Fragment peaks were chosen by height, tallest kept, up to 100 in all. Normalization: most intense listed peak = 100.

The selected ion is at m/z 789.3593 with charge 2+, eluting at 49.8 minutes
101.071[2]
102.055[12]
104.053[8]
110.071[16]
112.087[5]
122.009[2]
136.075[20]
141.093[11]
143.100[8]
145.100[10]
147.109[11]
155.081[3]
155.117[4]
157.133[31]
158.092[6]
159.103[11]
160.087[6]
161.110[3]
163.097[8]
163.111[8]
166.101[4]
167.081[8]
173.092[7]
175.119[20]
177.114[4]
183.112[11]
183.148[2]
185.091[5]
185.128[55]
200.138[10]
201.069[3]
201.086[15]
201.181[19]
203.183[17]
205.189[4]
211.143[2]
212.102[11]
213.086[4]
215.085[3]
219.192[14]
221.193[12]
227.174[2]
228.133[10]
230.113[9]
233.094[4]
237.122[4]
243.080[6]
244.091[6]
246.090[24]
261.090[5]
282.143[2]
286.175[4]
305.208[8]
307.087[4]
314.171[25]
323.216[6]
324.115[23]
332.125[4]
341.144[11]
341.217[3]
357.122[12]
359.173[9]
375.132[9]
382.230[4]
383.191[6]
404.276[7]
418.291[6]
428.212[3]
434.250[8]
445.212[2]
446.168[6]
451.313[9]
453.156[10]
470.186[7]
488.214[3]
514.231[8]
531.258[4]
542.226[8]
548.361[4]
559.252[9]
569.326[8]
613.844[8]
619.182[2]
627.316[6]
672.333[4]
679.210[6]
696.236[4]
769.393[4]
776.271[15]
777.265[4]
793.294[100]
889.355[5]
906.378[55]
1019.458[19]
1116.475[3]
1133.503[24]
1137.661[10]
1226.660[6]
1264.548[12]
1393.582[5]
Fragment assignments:
* 175.119 = y1
* 324.115 = y2
* 453.156 = y3
* 696.236 = y5
* 793.294 = y6
* 906.378 = y7
* 1019.458 = y8
* 1133.503 = y9
* 1264.548 = y10
* 1393.582 = y11
* 185.128 = b2
* 314.171 = b3
* 445.212 = b4
* 559.252 = b5
* 672.333 = b6
* 158.092 = y1-NH3
* 307.087 = y2-NH3
* 679.210 = y5-NH3
* 776.271 = y6-NH3
* 889.355 = y7-NH3
* 1116.475 = y9-NH3
* 542.226 = b5-NH3
* 157.133 = a2
* 286.175 = a3
* 531.258 = a5
* 173.092 = int. AE-CO
* 183.148 = int. LP-CO
* 200.138 = int. NI-CO
* 201.086 = int. AE
* 211.143 = int. LP
* 212.102 = int. PN
* 227.174 = int. IL
* 228.133 = int. NI
* 233.094 = int. EM-CO
* 243.080 = int. EM-H2O
* 244.091 = int. NE
* 246.090 = int. MN
* 261.090 = int. EM
* 332.125 = int. AEM
* 341.144 = int. PNE
* 341.217 = int. NIL
* 357.122 = int. EMN-H2O
* 359.173 = int. MNI
* 375.132 = int. EMN
* 446.168 = int. AEMN
* 470.186 = int. PNEE
* 488.214 = int. EMNI
* 619.182 = int. PNEEC(+45.99)
* 102.055 = immonium E
* 104.053 = immonium M
* 112.087 = immonium R-NH3
Interpretation: IAEMNILPNEEC(+45.99)R (99%)
Elemental formula: C64H108N18O22S3
Error: -0.5 ppm
Matched intensity: 64%
Backbone bonds with an ion: 10 of 12
Protein match: Chymotrypsin-like elastase family member 1 (CELA1, A0A0V1G1I2)
Residues: 645-657
Taxon: Trichinella pseudospiralis

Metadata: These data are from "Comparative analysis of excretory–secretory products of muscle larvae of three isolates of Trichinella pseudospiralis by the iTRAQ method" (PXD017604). Organism: Trichinella pseudospiralis. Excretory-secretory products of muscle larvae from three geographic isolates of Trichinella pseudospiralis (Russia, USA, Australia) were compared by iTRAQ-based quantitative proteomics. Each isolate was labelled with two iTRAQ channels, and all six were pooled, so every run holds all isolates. Sample details: material: excretory-secretory products of muscle larvae; time: muscle larva stage; isolates mixed: USA, Australia, Russia (2 channels each). The protease here was trypsin. Spectra were acquired on Q Exactive.